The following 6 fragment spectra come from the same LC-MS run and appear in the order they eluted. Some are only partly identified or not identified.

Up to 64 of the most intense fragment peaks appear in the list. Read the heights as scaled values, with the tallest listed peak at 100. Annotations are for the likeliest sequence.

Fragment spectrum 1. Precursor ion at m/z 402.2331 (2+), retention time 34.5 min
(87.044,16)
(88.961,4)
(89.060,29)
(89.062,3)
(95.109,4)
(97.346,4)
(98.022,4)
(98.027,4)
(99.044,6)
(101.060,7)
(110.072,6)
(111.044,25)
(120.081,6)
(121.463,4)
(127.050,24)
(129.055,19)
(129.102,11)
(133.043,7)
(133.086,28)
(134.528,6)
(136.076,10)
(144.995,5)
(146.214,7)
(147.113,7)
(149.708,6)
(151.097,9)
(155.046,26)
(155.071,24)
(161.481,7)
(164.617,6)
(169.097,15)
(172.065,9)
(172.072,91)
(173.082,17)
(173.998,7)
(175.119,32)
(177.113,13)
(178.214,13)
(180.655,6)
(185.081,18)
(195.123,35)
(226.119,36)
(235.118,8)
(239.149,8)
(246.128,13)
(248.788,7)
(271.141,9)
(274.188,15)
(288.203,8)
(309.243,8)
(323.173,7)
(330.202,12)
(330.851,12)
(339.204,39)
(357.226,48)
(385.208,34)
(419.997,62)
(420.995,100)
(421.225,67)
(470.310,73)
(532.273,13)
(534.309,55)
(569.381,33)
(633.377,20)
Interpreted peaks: none
Peptide call: unidentified
Precursor neutral mass: 802.452 Da

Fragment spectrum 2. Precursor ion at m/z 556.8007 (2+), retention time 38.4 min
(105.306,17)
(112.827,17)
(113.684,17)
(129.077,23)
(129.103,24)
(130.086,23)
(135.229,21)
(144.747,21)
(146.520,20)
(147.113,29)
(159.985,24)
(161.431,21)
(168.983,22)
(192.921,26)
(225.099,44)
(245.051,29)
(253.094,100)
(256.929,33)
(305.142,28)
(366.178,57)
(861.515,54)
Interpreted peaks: y1 at 147.113; b2 at 253.094; b3 at 366.178; y1-H2O at 129.103; y1-NH3 at 130.086; a2 at 225.099
Peptide call: DHIASSEILK
Posterior probability: 60%
Precursor neutral mass: 1111.587 Da

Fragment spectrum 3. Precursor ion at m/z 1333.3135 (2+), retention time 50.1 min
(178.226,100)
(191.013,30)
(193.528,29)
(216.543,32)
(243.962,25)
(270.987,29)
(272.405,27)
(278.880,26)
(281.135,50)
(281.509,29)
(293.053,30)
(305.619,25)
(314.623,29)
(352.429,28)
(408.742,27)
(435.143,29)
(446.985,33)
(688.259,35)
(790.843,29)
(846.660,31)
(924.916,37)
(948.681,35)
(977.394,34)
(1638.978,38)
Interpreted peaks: none
Peptide call: none found
Precursor neutral mass: 2664.612 Da

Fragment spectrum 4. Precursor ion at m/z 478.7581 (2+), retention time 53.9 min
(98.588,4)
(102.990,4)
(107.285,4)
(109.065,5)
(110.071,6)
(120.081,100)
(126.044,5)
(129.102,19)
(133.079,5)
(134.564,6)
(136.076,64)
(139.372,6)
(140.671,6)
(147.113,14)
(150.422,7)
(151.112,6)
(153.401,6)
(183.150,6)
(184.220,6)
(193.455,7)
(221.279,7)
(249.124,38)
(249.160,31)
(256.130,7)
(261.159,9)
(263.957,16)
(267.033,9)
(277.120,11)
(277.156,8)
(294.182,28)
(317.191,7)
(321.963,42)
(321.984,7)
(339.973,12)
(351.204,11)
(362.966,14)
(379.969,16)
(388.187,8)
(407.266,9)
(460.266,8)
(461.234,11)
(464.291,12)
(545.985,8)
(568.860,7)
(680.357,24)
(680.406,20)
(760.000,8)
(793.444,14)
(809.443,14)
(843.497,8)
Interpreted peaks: y1 at 147.113; y2 at 294.182; y3 at 351.204; y4 at 464.291; y6 at 680.357; y7 at 793.444; b2 at 277.156; y1-H2O at 129.102; a2 at 249.160; immonium F at 120.081; immonium Y at 136.076
Peptide call: YLSELGFK
Posterior probability: 75%
Alternative assignments: FESSVLFK, probability 15%
Precursor neutral mass: 955.502 Da

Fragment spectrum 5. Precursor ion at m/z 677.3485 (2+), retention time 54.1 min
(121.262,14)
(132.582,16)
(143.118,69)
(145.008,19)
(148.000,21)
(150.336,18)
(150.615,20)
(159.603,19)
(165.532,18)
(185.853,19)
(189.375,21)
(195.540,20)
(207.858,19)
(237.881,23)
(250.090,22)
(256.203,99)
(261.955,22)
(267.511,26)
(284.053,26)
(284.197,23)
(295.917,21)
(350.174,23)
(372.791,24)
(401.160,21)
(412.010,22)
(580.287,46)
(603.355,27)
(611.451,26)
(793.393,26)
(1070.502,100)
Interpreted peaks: none
Peptide call: no peptide assigned
Precursor neutral mass: 1352.682 Da

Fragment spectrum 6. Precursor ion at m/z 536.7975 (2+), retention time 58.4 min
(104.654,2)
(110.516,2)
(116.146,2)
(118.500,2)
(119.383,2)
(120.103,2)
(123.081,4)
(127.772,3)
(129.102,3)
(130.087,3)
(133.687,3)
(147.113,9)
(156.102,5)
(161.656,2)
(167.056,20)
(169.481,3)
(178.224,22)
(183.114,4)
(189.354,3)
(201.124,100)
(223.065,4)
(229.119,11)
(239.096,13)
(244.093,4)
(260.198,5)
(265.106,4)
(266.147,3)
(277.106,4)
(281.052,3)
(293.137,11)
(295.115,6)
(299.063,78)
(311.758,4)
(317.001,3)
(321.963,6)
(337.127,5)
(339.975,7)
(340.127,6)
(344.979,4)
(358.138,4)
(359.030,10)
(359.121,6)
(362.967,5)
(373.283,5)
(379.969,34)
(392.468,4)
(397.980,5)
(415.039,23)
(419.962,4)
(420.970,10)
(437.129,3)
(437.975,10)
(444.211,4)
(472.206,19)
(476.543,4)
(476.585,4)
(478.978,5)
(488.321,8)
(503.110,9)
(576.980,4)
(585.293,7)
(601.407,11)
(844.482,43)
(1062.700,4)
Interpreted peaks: y1 at 147.113; y2 at 260.198; y3 at 373.283; y7 at 844.482; b2 at 229.119; y1-H2O at 129.102; y1-NH3 at 130.087; a2 at 201.124; int. DEN at 359.121; int. IDEN at 472.206
Peptide call: DIDENLLIK
Posterior probability: 45%
Precursor neutral mass: 1071.580 Da

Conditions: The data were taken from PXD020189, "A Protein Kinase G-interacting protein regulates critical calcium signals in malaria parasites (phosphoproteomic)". The analysed material came from Plasmodium berghei ANKA. The study examines how the cGMP-dependent protein kinase PKG controls calcium signals in malaria parasites through its partner protein ICM1. Phosphoproteomic analysis in Plasmodium berghei gametocytes maps a densely phosphorylated ICM1 region whose phosphorylation depends on PKG activity. The sample: strain: ANKA. The peptides result from digestion with trypsin. The spectra were recorded on Orbitrap Fusion Lumos.